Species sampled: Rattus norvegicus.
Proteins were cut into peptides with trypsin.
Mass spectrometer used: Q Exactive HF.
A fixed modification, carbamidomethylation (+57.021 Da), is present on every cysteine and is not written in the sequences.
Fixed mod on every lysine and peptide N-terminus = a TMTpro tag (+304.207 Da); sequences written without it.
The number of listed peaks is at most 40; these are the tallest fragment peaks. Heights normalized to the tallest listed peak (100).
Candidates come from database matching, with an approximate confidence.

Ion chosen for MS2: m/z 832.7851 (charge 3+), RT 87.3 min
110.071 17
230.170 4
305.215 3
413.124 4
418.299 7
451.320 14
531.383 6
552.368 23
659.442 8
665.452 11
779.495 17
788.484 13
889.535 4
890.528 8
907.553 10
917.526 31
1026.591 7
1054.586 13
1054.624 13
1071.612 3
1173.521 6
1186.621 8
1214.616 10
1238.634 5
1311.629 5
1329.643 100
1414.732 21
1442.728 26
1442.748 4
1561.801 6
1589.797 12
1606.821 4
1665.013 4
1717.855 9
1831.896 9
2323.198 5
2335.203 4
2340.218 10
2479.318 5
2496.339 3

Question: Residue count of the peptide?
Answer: 15 residues long.

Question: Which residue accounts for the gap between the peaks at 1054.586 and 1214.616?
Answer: Subtraction gives 160.030, which matches the residue mass of cysteine (C) with carbamidomethylation (160.031).

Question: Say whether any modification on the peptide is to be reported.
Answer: Nope.

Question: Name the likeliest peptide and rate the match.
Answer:
#1 LLQEEHCDIFQNLTK | 0.99

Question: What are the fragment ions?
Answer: 110.071 = H immonium; 305.215 = tag ion; 413.124 = int HCD; 418.299 = b1; 451.320 = y1; 531.383 = b2; 552.368 = y2; 659.442 = b3; 665.452 = y3; 779.495 = y4; 788.484 = b4; 889.535 = y5-H2O; 890.528 = y5-NH3; 907.553 = y5; 917.526 = b5; 1026.591 = a6; 1054.586 = b6; 1054.624 = y6; 1186.621 = a7; 1214.616 = b7; 1311.629 = b8-H2O; 1329.643 = b8; 1414.732 = a9; 1442.728 = b9; 1561.801 = y10-H2O; 1589.797 = b10; 1717.855 = b11; 1831.896 = b12; 2496.339 = precursor